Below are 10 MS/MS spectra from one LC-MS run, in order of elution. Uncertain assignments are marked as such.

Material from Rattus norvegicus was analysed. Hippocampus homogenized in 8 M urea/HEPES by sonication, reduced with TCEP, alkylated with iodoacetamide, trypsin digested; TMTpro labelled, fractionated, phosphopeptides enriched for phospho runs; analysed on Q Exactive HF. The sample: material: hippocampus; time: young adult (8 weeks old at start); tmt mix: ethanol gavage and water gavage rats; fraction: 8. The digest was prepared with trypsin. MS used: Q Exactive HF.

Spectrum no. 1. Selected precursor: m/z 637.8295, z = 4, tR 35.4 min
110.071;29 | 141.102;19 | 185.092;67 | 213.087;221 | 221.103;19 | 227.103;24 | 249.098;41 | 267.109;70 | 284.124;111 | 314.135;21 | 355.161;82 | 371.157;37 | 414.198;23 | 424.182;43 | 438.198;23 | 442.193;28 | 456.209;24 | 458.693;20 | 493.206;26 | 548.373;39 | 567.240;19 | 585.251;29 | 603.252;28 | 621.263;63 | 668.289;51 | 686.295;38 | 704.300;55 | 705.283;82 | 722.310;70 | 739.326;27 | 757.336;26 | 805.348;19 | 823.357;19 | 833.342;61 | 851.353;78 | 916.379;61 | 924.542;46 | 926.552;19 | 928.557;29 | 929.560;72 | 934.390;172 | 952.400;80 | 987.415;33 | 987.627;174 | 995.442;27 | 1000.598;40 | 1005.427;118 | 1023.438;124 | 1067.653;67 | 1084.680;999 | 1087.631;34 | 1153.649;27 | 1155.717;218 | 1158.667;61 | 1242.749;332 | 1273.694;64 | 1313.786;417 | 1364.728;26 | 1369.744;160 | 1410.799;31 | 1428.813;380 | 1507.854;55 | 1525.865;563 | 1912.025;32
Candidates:
1) EHPEQTETAPDASAPPSVRPK(tmtpro), probability 99%
Mods: a TMTpro tag on K21; Monoisotopic mass: 2547.2890 Da; Explained intensity: 83%; Taxon: Rattus norvegicus; Order not shown by the fragments: E1-H2, P3-E4, P16-R19, P20-K21
Fragment assignments: 1084.68 y(7)+, 1525.87 y(12)+, 1313.79 y(10)+, 1428.81 y(11)+, 1242.75 y(9)+, 213.09 int(PD), 1155.72 y(8)+, 987.63 y(6)+, 934.39 b(8)-H2O+, 1023.44 b(9)+, 1005.43 b(9)-H2O+, 284.12 int(APD), 705.28 b(6)-NH3+, 355.16 int(PEQ), 952.40 b(8)+, 851.35 b(7)+, 722.31 b(6)+, 267.11 b(2)+, 1067.65 y(7)-NH3+, 185.09 int(PS), 621.26 b(5)+, 833.34 b(7)-H2O+, 704.30 b(6)-H2O+, 1507.85 y(12)-H2O+, 249.10 b(2)-H2O+, 548.37 y(2)+, 686.30 int(PEQTET), 371.16 int(PDAS), 1410.80 y(11)-H2O+, 585.25 int(PEQTE), 110.07 imm. H, 442.19 int(PDASA), 603.25 b(5)-H2O+, 995.44 a(9)+, 493.21 b(4)+, 456.21 int(PEQT), 227.10 int(PE), 823.36 a(7)+

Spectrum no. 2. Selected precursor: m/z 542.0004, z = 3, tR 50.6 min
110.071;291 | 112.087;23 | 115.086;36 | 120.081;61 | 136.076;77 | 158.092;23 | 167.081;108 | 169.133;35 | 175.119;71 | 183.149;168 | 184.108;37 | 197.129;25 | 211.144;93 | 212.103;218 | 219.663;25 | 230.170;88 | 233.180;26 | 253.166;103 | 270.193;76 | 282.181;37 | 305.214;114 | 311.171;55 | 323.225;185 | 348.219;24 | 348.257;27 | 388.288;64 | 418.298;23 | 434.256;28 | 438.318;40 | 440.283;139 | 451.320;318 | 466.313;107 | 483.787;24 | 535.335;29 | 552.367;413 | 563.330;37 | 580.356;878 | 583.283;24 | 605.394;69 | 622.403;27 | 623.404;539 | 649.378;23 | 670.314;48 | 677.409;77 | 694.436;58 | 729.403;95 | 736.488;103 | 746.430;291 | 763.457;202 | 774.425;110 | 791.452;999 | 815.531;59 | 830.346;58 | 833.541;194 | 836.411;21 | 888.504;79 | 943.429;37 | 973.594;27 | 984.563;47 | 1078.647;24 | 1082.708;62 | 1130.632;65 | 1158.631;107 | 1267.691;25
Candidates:
1) LRPVNPNPLATK(tmtpro), probability 99%
Mods: a TMTpro tag on K12; Monoisotopic mass: 1622.9793 Da; Explained intensity: 70%; Order not shown by the fragments: L1-R2, P3-V4
Fragment assignments: 791.45 b(7)+, 580.36 b(5)+, 623.40 y(3)+, 552.37 y(2)+, 451.32 y(1)+, 212.10 int(NP), 763.46 a(7)+, 833.54 y(5)+, 183.15 int(PL-CO), 305.21 tag ion, 774.43 b(7)-NH3+, 466.31 b(4)+, 736.49 y(4)+, 253.17 b(2)-NH3+, 211.14 int(PL), 888.50 b(8)+, 677.41 b(6)+, 270.19 b(2)+, 175.12 b(3)-H2O++, 605.39 y(3)-H2O+, 815.53 y(5)-H2O+, 311.17 int(PVN), 984.56 b(9)-NH3+, 438.32 a(4)+, 563.33 b(5)-NH3+, 282.18 int(PLA), 184.11 int(NP-CO), 169.13 int(PV-CO), 197.13 int(PV), 112.09 imm. R-NH3

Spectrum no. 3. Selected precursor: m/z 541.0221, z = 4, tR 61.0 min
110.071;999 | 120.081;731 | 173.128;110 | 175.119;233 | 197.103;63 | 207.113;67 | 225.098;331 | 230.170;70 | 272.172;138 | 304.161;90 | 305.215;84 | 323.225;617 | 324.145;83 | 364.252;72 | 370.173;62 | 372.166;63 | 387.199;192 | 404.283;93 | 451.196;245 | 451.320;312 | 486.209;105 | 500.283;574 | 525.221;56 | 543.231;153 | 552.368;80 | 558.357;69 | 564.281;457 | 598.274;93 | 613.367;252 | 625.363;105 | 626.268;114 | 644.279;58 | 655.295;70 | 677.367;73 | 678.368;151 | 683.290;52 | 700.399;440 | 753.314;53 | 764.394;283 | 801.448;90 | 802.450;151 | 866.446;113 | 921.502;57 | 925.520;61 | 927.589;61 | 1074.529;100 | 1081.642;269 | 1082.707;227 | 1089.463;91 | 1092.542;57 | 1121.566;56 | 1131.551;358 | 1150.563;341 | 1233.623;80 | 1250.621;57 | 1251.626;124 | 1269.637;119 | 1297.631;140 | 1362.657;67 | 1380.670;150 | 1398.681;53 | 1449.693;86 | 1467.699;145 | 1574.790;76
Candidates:
1) (tmtpro)-HSFGGGTGSGFTSLLM(ox)ER, probability 90%
Mods: a TMTpro tag on the N-terminus and oxidation on M16; Monoisotopic mass: 2160.0594 Da; Explained intensity: 49%; Order not shown by the fragments: H1-S9, G10-T12
Fragment assignments: 110.07 imm. H, 120.08 imm. F, 500.28 y(4)-CH4SO+, 564.28 y(4)+, 700.40 y(6)-CH4SO+, 1131.55 b(10)-H2O+, 764.39 y(6)+, 613.37 y(5)-CH4SO+, 451.20 y(3)+, 175.12 y(1)+, 387.20 y(3)-CH4SO+, 1467.70 y(15)-H2O+, 1074.53 b(9)-H2O+, 304.16 y(2)+, 801.45 y(7)-CH4SO+, 305.22 tag ion, 677.37 y(5)+, 1092.54 b(9)+

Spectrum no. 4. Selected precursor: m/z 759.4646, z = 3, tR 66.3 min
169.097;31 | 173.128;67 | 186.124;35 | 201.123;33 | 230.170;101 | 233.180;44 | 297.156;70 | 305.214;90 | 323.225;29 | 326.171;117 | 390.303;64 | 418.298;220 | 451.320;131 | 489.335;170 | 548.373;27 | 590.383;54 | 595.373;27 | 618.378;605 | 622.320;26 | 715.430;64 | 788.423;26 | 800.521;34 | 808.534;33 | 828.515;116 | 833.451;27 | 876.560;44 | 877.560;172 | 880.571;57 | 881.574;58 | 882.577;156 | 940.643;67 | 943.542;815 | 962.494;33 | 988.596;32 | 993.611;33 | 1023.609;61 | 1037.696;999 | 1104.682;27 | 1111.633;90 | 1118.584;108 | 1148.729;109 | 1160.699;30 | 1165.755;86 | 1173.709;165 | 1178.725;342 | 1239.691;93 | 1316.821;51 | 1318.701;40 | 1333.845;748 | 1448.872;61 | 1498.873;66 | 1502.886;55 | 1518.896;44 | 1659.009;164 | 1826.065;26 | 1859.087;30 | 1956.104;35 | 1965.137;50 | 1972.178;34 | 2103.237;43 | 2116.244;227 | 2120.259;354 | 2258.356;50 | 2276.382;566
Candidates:
1) (tmtpro)-LAEPLDPAQPGK(tmtpro)K(tmtpro), probability 99%
Mods: a TMTpro tag on the N-terminus, a TMTpro tag on K12 and a TMTpro tag on K13; Monoisotopic mass: 2275.3722 Da; Explained intensity: 67%; Taxon: Rattus norvegicus; Order not shown by the fragments: P7-A8, G11-K12
Fragment assignments: 1037.70 y(4)+, 943.54 b(6)+, 1333.85 y(7)+, 618.38 b(3)+, 2276.38 prec+, 418.30 b(1)+, 489.34 b(2)+, 1659.01 y(10)+, 451.32 y(1)+, 326.17 int(PLD), 828.52 b(5)+, 1148.73 y(5)-NH3+, 1239.69 b(9)+, 305.21 tag ion, 1111.63 b(8)+, 1165.76 y(5)+, 297.16 int(PAQ), 940.64 y(3)+, 715.43 b(4)+, 390.30 a(1)+, 1448.87 y(8)+, 590.38 a(3)+, 1316.82 y(7)-NH3+, 800.52 a(5)+, 169.10 int(PA), 1859.09 y(12)+, 622.32 int(PLDPAQ), 1826.07 b(12)+

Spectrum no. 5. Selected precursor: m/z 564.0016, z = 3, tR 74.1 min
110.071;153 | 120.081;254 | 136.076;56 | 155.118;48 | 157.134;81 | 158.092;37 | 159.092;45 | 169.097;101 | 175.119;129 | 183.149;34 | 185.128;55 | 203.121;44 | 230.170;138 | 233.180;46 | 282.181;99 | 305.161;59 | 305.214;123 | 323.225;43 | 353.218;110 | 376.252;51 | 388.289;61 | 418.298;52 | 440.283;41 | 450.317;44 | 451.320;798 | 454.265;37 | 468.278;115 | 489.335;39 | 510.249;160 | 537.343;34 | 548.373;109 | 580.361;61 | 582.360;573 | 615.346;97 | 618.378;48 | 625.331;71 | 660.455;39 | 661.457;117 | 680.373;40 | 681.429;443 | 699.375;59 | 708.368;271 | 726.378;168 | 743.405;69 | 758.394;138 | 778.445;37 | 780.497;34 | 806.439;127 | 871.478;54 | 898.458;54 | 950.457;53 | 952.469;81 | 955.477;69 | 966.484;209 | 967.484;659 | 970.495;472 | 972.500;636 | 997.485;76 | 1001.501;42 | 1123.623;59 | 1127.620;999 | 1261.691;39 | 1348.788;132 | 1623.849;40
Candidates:
1) LAPALATGNTVVMK(tmtpro), probability 99%
Mods: a TMTpro tag on K14; Monoisotopic mass: 1688.9820 Da; Explained intensity: 26%; Taxon: Rattus norvegicus; Order not shown by the fragments: L1-A2, L5-A6, T7-T10
Fragment assignments: 451.32 y(1)+, 582.36 y(2)+, 681.43 y(3)+, 305.21 tag ion, 353.22 b(4)+, 282.18 b(3)+, 157.13 a(2)+, 185.13 b(2)+, 454.27 int(PALAT), 780.50 y(4)+, 537.34 b(6)+

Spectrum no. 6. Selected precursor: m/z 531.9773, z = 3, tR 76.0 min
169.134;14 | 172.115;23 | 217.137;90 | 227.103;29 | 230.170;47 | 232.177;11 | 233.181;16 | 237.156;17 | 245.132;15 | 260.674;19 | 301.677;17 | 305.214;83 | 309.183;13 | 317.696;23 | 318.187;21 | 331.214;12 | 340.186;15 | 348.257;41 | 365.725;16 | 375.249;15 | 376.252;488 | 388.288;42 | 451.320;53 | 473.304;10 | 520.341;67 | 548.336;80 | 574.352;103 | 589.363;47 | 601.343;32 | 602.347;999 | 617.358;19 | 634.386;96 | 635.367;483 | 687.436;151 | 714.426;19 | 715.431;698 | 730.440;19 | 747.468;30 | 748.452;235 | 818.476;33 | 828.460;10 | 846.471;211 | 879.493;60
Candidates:
1) (tmtpro)-APEIMLN(-nh3)SK(tmtpro), probability 75%
Fragment assignments: 602.35 b(3)+, 715.43 b(4)+, 376.25 b(1)+, 635.37 y(3)+, 748.45 y(4)+, 846.47 b(5)+, 687.44 a(4)+, 574.35 a(3)+, 217.14 int(IM-CO), 305.21 tag ion, 520.34 y(2)-H2O+, 879.49 y(5)+, 451.32 y(1)+, 348.26 a(1)+, 818.48 a(5)+, 227.10 int(PE), 318.19 y(3)++, 260.67 y(2)-H2O++, 730.44 y(4)-H2O+, 617.36 y(3)-H2O+, 365.73 y(4)-H2O++, 340.19 int(PEI), 245.13 int(IM), 309.18 y(3)-H2O++, 473.30 b(2)+, 828.46 b(5)-H2O+

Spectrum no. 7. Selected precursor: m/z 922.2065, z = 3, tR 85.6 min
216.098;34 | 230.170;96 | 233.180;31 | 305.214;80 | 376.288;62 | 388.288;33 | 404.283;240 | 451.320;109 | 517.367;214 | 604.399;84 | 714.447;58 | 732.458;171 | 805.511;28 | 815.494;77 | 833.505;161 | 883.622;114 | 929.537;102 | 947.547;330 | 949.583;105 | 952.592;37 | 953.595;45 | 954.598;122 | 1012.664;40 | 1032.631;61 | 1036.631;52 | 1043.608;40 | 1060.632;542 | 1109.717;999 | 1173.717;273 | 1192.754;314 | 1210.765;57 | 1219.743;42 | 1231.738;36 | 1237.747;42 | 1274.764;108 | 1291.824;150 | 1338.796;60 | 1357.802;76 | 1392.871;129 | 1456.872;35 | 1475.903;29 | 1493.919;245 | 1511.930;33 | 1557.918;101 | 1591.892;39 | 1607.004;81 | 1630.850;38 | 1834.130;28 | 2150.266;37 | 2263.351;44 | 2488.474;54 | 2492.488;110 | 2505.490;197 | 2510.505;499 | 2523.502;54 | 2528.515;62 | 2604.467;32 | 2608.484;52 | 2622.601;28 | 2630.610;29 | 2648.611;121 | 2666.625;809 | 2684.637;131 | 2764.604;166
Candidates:
1) (tmtpro)-VISQTNLITTVT(ph)PEK(tmtpro)K(tmtpro), probability 85%
2) (tmtpro)-VISQTNLITT(ph)VTPEK(tmtpro)K(tmtpro), probability 15%
Mods: a TMTpro tag on the N-terminus, phosphorylation on T12, a TMTpro tag on K15 and a TMTpro tag on K16; Monoisotopic mass: 2763.5969 Da; Explained intensity: 64%; Order not shown by the fragments: T10-T12
Fragment assignments, taking the likeliest candidate: 1109.72 y(4)+, 1060.63 b(7)+, 947.55 b(6)+, 1192.75 y(5)-H3PO4+, 1173.72 b(8)+, 1493.92 y(8)-H3PO4+, 404.28 b(1)+, 517.37 b(2)+, 732.46 b(4)+, 2764.60 prec+, 833.51 b(5)+, 1291.82 y(6)-H3PO4+, 1392.87 y(7)-H3PO4+, 883.62 y(2)+, 451.32 y(1)+, 1274.76 b(9)+, 929.54 b(6)-H2O+, 1557.92 b(12)-H3PO4+, 604.40 b(3)+, 1607.00 y(9)-H3PO4+, 305.21 tag ion, 815.49 b(5)-H2O+, 1357.80 b(10)-H2O+, 376.29 a(1)+, 1032.63 a(7)+, 714.45 b(4)-H2O+, 2263.35 y(15)-H3PO4+, 1012.66 y(3)+, 1043.61 b(7)-NH3+, 1591.89 y(8)+, 2150.27 y(14)-H3PO4+, 1456.87 b(11)-H2O+, 216.10 int(SQ), 1834.13 y(11)-H3PO4+, 805.51 a(5)+

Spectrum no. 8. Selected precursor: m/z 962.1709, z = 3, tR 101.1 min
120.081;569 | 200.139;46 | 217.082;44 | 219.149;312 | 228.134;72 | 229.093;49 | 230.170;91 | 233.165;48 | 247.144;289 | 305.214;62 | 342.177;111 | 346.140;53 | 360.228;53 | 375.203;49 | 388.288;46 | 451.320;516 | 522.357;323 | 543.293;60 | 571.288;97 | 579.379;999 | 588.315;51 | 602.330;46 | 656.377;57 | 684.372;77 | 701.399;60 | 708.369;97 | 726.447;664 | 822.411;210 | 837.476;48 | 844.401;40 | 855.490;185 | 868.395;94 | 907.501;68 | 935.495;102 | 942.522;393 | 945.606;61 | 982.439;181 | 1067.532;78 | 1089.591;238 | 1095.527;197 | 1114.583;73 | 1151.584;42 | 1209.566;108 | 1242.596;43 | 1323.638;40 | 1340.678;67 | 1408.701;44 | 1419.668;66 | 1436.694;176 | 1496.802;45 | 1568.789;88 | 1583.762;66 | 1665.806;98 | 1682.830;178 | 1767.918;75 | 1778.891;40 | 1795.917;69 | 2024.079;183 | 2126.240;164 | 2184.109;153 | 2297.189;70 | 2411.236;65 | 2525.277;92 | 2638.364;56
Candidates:
1) VFLNNLC(cam)PRPEIDNIFSEFGAK(tmtpro), probability 99%
Mods: carbamidomethylation on C7 and a TMTpro tag on K22; Monoisotopic mass: 2883.4914 Da; Explained intensity: 76%; Taxon: Rattus norvegicus; Order not shown by the fragments: V1-F2, P8-R9, P10-E11, I12-D13
Fragment assignments: 579.38 y(3)+, 726.45 y(4)+, 120.08 imm. F, 451.32 y(1)+, 942.52 y(6)+, 522.36 y(2)+, 219.15 a(2)+, 247.14 b(2)+, 1089.59 y(7)+, 855.49 y(5)+, 2024.08 y(15)+, 1682.83 b(14)+, 2184.11 y(16)+, 342.18 int(LNN), 1665.81 b(14)-NH3+, 708.37 int(PRPEID), 571.29 b(5)-NH3+, 2525.28 y(19)+, 1568.79 b(13)+, 684.37 b(6)-NH3+, 1767.92 a(15)+, 1114.58 b(9)+, 228.13 int(LN), 2297.19 y(17)+, 1795.92 b(15)+, 1340.68 b(11)+, 2411.24 y(18)+, 305.21 tag ion, 701.40 b(6)+, 2638.36 y(20)+, 360.23 b(3)+, 588.32 b(5)+, 375.20 int(FLN), 229.09 int(NN), 837.48 y(5)-H2O+, 200.14 int(LN-CO), 217.08 int(SE), 1778.89 b(15)-NH3+, 844.40 b(7)-NH3+

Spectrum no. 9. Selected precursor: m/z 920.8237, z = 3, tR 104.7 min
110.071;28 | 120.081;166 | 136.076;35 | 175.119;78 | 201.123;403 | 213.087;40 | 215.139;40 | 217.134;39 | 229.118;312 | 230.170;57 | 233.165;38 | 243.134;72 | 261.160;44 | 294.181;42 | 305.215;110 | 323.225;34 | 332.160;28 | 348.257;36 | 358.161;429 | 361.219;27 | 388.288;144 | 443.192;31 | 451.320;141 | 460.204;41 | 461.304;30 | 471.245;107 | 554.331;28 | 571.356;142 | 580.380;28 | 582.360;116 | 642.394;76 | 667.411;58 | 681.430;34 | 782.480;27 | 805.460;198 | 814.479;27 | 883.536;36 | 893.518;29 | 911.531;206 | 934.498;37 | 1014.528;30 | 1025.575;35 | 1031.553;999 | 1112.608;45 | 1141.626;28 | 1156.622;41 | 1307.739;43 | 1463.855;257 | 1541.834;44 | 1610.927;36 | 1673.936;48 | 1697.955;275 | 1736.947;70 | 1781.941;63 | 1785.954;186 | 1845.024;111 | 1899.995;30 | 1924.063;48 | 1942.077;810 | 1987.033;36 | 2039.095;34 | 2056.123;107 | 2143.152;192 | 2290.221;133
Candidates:
1) DLELFSNPFSFK(tmtpro)PEYAPISVR, probability 99%
Mods: a TMTpro tag on K12; Monoisotopic mass: 2759.4495 Da; Explained intensity: 78%; Taxon: Rattus norvegicus; Order not shown by the fragments: D1-L2, P17-I18, S19-V20
Fragment assignments: 1031.55 y(9)+, 1942.08 y(14)+, 358.16 b(3)+, 201.12 a(2)+, 229.12 b(2)+, 1697.96 y(12)+, 1463.86 y(10)+, 911.53 int(PFSFK(tmtpro)), 805.46 y(7)+, 2143.15 y(16)+, 120.08 imm. F, 571.36 y(5)+, 2290.22 y(17)+, 1845.02 y(13)+, 305.22 tag ion, 2056.12 y(15)+, 471.25 b(4)+, 175.12 y(1)+, 642.39 y(6)+, 243.13 int(LE), 667.41 int(SFK(tmtpro)), 1924.06 y(14)-H2O+, 261.16 int(LF), 215.14 int(LE-CO), 233.17 int(LF-CO), 934.50 y(8)+, 1610.93 y(11)+, 136.08 imm. Y, 2039.10 y(15)-NH3+, 1014.53 y(9)-NH3+, 554.33 y(5)-NH3+, 332.16 int(PFS), 580.38 int(FK(tmtpro)), 361.22 y(3)+, 814.48 int(FSFK(tmtpro))

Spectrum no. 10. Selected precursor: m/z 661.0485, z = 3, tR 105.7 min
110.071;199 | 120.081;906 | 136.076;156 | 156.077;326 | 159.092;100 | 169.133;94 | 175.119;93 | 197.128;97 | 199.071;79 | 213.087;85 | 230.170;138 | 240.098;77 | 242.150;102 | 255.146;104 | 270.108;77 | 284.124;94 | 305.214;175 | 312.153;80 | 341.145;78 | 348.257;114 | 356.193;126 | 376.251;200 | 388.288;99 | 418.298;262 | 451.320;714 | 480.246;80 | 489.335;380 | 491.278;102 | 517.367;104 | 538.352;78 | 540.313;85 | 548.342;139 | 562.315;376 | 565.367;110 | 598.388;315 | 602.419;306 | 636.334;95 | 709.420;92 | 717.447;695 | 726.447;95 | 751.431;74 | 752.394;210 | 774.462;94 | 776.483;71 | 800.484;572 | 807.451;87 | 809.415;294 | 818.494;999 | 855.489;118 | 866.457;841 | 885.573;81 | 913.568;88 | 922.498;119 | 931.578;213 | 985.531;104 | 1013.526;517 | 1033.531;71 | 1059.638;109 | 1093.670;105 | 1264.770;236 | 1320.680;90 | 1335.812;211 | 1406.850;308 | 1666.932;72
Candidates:
1) (tmtpro)-ALLDTLQLGPDALTVH, probability 99%
Mods: a TMTpro tag on the N-terminus; Monoisotopic mass: 1980.1216 Da; Explained intensity: 42%; Taxon: Rattus norvegicus; Order not shown by the fragments: P10-D11, A12-L13
Fragment assignments: 818.49 b(5)+, 717.45 b(4)+, 800.48 b(5)-H2O+, 489.34 b(2)+, 156.08 y(1)+, 602.42 b(3)+, 809.42 y(8)+, 931.58 b(6)+, 752.39 y(7)+, 376.25 b(1)+, 110.07 imm. H, 305.21 tag ion, 356.19 y(3)+, 922.50 y(9)+, 348.26 a(1)+, 1059.64 b(7)+, 255.15 y(2)+, 284.12 int(PDA), 913.57 b(6)-H2O+, 540.31 y(5)+, 341.15 int(GPDA), 270.11 int(GPD), 1033.53 y(10)-NH3+